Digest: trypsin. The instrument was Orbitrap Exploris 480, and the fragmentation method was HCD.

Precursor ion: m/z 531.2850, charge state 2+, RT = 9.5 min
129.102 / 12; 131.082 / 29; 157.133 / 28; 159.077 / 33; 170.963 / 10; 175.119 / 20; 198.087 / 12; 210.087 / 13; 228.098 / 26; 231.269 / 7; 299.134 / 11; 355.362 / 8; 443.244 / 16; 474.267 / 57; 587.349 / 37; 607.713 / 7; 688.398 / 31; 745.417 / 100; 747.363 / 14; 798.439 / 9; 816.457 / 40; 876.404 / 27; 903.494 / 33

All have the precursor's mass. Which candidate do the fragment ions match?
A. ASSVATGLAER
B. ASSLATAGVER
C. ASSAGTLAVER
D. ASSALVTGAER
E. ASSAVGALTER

Option C: ASSAGTLAVER. Matched b and y ions: 4 for A, 4 for B, 8 for C, 5 for D and 5 for E.

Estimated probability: 0.99
Interpreted peaks:
131.082 → a2
159.077 → b2
175.119 → y1
228.098 → b3-H2O
299.134 → b4-H2O
443.244 → y9-H2O++
474.267 → y4
587.349 → y5
688.398 → y6
745.417 → y7
798.439 → y8-H2O
816.457 → y8
903.494 → y9